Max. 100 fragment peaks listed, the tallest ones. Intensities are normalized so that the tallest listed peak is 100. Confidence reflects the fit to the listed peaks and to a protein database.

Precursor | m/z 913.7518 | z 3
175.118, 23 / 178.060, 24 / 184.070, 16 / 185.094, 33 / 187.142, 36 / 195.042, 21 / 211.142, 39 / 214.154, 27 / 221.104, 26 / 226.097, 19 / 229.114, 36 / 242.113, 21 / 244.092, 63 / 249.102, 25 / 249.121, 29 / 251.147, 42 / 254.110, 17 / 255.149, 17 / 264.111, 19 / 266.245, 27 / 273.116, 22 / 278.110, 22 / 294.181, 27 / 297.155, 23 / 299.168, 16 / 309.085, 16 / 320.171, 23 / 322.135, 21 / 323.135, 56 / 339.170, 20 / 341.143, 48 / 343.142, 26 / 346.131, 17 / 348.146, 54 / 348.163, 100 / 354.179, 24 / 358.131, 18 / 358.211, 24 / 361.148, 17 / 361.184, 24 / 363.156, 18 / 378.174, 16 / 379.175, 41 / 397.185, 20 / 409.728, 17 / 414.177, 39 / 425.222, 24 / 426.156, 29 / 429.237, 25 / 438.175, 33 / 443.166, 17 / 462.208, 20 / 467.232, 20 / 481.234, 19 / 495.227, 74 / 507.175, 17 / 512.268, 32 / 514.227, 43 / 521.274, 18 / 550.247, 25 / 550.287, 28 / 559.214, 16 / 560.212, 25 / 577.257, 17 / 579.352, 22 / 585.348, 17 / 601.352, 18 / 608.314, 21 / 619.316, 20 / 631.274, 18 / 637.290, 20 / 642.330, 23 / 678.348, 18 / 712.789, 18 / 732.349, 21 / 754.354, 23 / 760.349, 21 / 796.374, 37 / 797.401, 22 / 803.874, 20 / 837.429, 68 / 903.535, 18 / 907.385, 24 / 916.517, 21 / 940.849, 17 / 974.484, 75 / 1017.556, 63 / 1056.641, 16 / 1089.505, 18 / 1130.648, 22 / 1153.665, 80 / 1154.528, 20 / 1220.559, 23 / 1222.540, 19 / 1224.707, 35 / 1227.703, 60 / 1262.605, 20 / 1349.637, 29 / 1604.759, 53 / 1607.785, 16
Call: ENPMANYTTLPSSIMDHSISPFMR
Estimated confidence: fairly high, 90%
Molecular formula: C118H183N31O38S3 | Intensity explained: 17% | Bond coverage: 10 of 23 | Order taken from the database: E1-N2, M4-L10, S12-I14, S18-S20, P21-M23
Annotated peaks: 175.118 y1, 244.092 b2, 323.135 b3-H2O, 341.143 b3, 550.287 y4, 754.354 y13(2+), 837.429 y7, 974.484 y8, 1089.505 y9, 1220.559 y10, 1604.759 y14

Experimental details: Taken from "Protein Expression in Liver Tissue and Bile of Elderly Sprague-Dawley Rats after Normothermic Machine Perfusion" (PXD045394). This sample is of Rattus norvegicus origin. Conditions of this sample: strain: Sprague-Dawley; material: liver tissue. Protein cleavage by trypsin. Acquisition was done on impact II.